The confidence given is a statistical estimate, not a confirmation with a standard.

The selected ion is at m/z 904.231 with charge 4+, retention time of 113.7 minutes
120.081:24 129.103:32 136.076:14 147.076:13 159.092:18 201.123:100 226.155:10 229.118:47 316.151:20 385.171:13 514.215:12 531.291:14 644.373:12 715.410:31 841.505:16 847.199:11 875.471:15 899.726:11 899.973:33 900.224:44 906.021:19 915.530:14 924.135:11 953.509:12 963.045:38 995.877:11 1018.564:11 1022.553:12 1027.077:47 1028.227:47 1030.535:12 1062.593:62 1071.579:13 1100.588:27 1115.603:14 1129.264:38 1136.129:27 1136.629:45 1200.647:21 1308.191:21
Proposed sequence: DLSSEPKNKSQEFAQNEIIRLAAESLALQERV, 99%
Theoretical neutral mass: 3612.8748 Da
Bonds covered: 18 of 31
Source protein: Unconventional myosin-Va isoform X1 (LOC113499869, A0A7E5W6V9)
Order taken from the database: S4-E5, K7-K9, S10-Q11, I18-A22, A23-E24, S25-L26, Q29-V32
Peak annotations: 201.123 is a2 | 1062.593 is y19++ | 229.118 is b2 | 1027.077 is y18++ | 1028.227 is y27+++ | 1136.629 is y20++ 13C | 900.224 is precursor-NH3++++ 13C | 1129.264 is y30+++ | 963.045 is y17++ | 899.973 is precursor-NH3++++ | 715.410 is y6 | 1136.129 is y20++ | 120.081 is imm F | 1308.191 is y23++ | 1200.647 is y21++ | 316.151 is b3 | 906.021 is y16++ | 841.505 is y15++ | 875.471 is y31++++ | 1115.603 is y10 | 531.291 is y4 | 915.530 is y8 | 385.171 is b4-H2O | 644.373 is y5 | 514.215 is b5-H2O | 995.877 is y26+++ | 899.726 is precursor-H2O++++ | 1018.564 is y18-NH3++ | 847.199 is y30++++ | 226.155 is internal-PK

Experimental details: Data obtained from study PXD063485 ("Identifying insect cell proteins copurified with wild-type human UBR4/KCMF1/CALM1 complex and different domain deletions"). Origin (species): Trichoplusia ni. Sample conditions: strain: High Five cells; material: purified recombinant human UBR4/KCMF1/CALM1 complex with copurified insect proteins; extract: HisTrap affinity and size-exclusion purification. The sample was digested using Asp-N. For these measurements the instrument was Orbitrap Exploris 480 and fragmentation was done by HCD.